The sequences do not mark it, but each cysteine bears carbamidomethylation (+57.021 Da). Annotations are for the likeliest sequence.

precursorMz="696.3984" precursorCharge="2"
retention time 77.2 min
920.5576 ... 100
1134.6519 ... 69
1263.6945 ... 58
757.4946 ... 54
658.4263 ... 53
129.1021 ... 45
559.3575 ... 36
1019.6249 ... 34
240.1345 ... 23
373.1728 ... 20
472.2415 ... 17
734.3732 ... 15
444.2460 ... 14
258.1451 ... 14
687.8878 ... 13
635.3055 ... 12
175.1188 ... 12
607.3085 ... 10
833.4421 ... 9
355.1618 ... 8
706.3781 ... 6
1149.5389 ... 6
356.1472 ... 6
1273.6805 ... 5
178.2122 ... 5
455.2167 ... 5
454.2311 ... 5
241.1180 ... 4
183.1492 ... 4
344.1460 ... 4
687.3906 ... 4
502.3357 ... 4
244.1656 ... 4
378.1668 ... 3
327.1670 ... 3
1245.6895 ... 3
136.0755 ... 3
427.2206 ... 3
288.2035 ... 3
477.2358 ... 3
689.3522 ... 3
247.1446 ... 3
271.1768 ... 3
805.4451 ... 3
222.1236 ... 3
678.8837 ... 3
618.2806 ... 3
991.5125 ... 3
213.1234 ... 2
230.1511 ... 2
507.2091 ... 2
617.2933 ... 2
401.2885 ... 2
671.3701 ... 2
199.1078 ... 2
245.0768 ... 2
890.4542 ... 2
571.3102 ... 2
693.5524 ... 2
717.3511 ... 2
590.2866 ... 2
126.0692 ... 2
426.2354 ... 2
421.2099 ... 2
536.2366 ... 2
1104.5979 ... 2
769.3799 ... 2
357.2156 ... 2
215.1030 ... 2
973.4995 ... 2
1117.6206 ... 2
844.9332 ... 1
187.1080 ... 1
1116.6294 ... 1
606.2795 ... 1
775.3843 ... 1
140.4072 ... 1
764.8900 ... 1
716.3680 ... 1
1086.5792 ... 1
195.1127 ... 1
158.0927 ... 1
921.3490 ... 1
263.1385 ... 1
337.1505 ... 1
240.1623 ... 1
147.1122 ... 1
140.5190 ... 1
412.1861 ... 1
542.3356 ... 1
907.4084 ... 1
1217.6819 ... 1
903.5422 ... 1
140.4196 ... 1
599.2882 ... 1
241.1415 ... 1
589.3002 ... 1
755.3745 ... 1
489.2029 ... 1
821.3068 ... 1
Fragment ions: y1 at 175.12, y2 at 288.20, y3 at 401.29, y4 at 502.34, y5 at 559.36, y6 at 658.43, y7 at 757.49, y8 at 920.56, y9 at 1019.62, y10 at 1134.65, y11 at 1263.69, b2 at 258.15, b3 at 373.17, b4 at 472.24, b5 at 635.31, b6 at 734.37, b7 at 833.44, b9 at 991.51, b10 at 1104.60, b11 at 1217.68, y1-NH3 at 158.09, y2-NH3 at 271.18, y5-NH3 at 542.34, y10-NH3 at 1117.62, y11-H2O at 1245.69, b2-H2O at 240.13, b2-NH3 at 241.12, b3-H2O at 355.16, b3-NH3 at 356.15, b4-H2O at 454.23, b4-NH3 at 455.22, b5-H2O at 617.29, b5-NH3 at 618.28, b6-H2O at 716.37, b6-NH3 at 717.35, b9-H2O at 973.50, b10-H2O at 1086.58, a2 at 230.15, a4 at 444.25, a5 at 607.31, a6 at 706.38, a7 at 805.45, p-H2O++ at 687.39, p-NH3++ at 687.89, int(DV-CO) at 187.11, int(DV) at 215.10, int(ED) at 245.08, int(VY) at 263.14, int(EDV) at 344.15, int(VVGT) at 357.22, int(DVY) at 378.17, int(DVYV) at 477.24, int(EDVY) at 507.21, immonium Y at 136.08
Candidate: KEDVYVVGTILR
Probability: 0.99
Could also be: none in contention
Monoisotopic mass: 1390.7820 Da
Precursor error: +0.2 ppm
Intensity explained: 83%
Cleavages seen: 11 of 11
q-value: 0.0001
Order not shown by the fragments: none

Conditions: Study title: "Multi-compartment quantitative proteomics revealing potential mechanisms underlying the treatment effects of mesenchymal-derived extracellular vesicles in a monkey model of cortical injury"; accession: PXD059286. Organism(s): Macaca mulatta. Sample conditions: material: depleted plasma; health: cortical injury of primary motor cortex; time: 14 days after injury (before second infusion). Proteins were proteolysed with trypsin. Note that the data were acquired on Orbitrap Fusion Lumos with HCD fragmentation.